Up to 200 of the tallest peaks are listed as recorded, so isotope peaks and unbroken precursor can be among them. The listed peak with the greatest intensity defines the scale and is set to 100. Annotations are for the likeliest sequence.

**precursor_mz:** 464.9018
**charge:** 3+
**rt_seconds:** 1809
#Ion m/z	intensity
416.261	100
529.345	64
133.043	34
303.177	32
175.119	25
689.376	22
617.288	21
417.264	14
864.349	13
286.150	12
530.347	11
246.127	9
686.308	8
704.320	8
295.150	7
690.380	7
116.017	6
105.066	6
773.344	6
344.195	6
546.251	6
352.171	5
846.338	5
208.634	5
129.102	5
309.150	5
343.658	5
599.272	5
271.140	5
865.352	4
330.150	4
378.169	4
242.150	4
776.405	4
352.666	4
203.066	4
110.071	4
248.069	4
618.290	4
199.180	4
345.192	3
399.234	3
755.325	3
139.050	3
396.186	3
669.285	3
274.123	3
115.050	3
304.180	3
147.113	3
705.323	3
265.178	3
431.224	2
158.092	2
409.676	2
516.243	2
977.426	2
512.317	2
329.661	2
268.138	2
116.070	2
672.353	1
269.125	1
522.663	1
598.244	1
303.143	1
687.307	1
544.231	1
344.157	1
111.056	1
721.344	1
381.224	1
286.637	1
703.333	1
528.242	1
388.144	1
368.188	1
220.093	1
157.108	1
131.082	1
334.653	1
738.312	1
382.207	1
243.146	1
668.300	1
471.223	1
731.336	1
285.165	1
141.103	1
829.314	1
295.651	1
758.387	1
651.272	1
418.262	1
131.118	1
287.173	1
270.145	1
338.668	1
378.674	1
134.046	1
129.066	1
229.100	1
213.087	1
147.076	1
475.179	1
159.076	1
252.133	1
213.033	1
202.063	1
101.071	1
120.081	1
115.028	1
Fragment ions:
175.119  y1 +R
303.177  y2 +Q
416.261  y3 +I
208.634  y3^2
529.345  y4 +I
265.178  y4^2
689.376  y5 +C[+57.0215]
345.192  y5^2
776.405  y6 +S
344.195  b2 +TK[+114.0429]
431.224  b3 +S
546.251  b4 +D
617.288  b5 +A
309.150  b5^2
704.320  b6 +S
352.666  b6^2
864.349  b7 +C[+57.0215]
977.426  b8 +I
157.108  y1-H2O
158.092  y1-NH3
285.165  y2-H2O
286.150  y2-NH3
399.234  y3-NH3
512.317  y4-NH3
672.353  y5-NH3
528.242  b4-H2O
599.272  b5-H2O
686.308  b6-H2O
343.658  b6-H2O^2
846.338  b7-H2O
131.082  AS-CO internal
159.076  AS internal
203.066  SD internal
242.150  IQ internal
246.127  C[+57.0215]I-CO internal
248.069  SC[+57.0215] internal
274.123  C[+57.0215]I internal
516.243  K[+114.0429]SDA internal
101.071  imm(Q)
133.043  imm(C(cam))
134.046  imm(C(cam)) isotope
304.180  y2 isotope
344.157  b6-H2O^2 isotope
417.264  y3 isotope
530.347  y4 isotope
618.290  b5 isotope
687.307  b6-H2O isotope
690.380  y5 isotope
705.323  b6 isotope
865.352  b7 isotope
Sequence: TK[+114.0429]SDASC[+57.0215]IIQR
Probability: 0.99
Could also be: n/a
Modified residues: a diglycine remnant of ubiquitin on K2 and carbamidomethylation on C7
Molecular formula: C55H97N19O21S
Calculated monoisotopic mass: 1391.6827 Da
Precursor error: +0.6 ppm
Backbone bonds with an ion: 9 of 10
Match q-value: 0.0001
Protein match: Ras association domain-containing protein 4 (Rassf4, Q8CB96)
Measured neutral mass: 1391.684 Da
Residues the ladder does not order: T1-K2

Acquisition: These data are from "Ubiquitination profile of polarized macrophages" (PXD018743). Sample from Mus musculus. Sample details: material: macrophages; treatment: lipopolysaccharide; extract: K-ε-GG ubiquitin remnant peptide enrichment. Enzyme: trypsin. Precursors were fragmented using HCD; instrument: Q Exactive.